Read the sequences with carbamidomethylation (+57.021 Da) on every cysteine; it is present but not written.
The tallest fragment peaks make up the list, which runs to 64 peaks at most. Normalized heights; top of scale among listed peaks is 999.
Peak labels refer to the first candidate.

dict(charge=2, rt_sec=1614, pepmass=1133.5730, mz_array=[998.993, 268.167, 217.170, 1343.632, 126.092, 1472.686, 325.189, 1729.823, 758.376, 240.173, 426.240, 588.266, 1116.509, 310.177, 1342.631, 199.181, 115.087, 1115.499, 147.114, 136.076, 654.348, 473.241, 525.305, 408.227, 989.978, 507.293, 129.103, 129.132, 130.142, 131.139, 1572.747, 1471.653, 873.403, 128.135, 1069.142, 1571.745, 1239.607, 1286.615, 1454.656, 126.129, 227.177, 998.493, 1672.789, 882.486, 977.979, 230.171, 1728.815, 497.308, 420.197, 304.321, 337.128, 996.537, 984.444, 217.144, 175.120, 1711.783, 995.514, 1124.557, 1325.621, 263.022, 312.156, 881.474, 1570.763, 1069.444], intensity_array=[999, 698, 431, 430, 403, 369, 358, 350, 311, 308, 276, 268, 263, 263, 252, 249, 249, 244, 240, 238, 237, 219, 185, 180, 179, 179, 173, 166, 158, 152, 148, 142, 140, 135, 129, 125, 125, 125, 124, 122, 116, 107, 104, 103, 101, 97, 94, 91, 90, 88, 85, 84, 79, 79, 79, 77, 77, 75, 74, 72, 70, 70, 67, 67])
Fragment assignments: y1 +K at 147.11; y2 +Y at 310.18; y3 +Y at 473.24; y4 +D at 588.27; y6 +GI at 758.38; y7 +D at 873.40; y9 +NQ at 1115.50; y12 +GGI at 1342.63; y16 at 1728.82; b2 +IL at 227.18; y1-H2O at 129.10; y8-NH3 at 984.44; y13-NH3 at 1454.66; y16-NH3 at 1711.78; a2 at 199.18; precursor-H2O^2 at 1124.56; imm Y at 136.08; y9 13C at 1116.51
Ranking: {"ILPK(mal)GTVEGGINQDGIDYYK": 0.99}
Mods: malonylation on K4; Monoisotopic mass: 2265.1165 Da; Share of listed intensity explained: 28%; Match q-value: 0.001; Order not shown by the fragments: P3-K4, G5-E8, G9-I11, N12-Q13, G15-I16

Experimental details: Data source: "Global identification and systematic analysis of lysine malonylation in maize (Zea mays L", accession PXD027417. Sample from Zea mays. Experimental condition: strain: Qingnong-11; material: young leaves; time: four-leaf stage; setting: greenhouse, 25 °C; extract: anti-malonyllysine antibody enrichment of tryptic peptides. The peptides come from proteins digested with trypsin. Fragment spectra were generated by HCD and measured on Q Exactive Plus.